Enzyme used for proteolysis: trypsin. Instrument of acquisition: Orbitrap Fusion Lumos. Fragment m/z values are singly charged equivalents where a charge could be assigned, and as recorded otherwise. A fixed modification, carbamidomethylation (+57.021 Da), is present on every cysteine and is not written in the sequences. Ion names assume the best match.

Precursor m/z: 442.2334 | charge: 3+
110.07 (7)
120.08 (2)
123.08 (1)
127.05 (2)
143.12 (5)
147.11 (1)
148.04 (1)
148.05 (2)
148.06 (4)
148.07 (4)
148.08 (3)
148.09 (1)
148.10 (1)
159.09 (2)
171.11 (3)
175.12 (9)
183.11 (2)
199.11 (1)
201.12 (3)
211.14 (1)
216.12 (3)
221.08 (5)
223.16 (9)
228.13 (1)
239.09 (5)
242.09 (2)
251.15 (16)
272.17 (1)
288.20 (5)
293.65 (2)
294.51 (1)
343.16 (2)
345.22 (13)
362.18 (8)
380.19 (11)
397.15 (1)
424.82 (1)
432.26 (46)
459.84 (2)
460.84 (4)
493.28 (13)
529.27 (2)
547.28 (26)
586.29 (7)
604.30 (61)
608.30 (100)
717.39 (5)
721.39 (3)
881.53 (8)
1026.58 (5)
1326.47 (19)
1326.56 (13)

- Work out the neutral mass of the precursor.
  It is 1323.678 Da, since (m/z − 1.00728) × 3 gives that value.

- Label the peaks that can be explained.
  175.12 is y1, 288.20 is y2, 345.22 is y3, 432.26 is y4, 547.28 is y5, 604.30 is y6, 717.39 is y7, 251.15 is b2, 380.19 is b3, 493.28 is b4, 608.30 is b5, 721.39 is b6, 529.27 is y5-H2O, 586.29 is y6-H2O, 293.65 is y6-H2O 2+, 362.18 is b3-H2O, 223.16 is a2, 143.12 is internal LG-CO, 171.11 is internal LG, 110.07 is H immonium

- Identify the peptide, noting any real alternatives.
  HIEIDLGDSGLR
Confidence: 99%

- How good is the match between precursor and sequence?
  The expected m/z is 442.2334, making the error +0.1 ppm.

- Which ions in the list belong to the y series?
  y1, y2, y3, y4, y5, y6 and y7.

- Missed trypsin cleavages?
  Count: 0.

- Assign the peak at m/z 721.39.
  The m/z 721.39 peak is b6, meaning the first 6 residues (HIEIDL), charge 1+.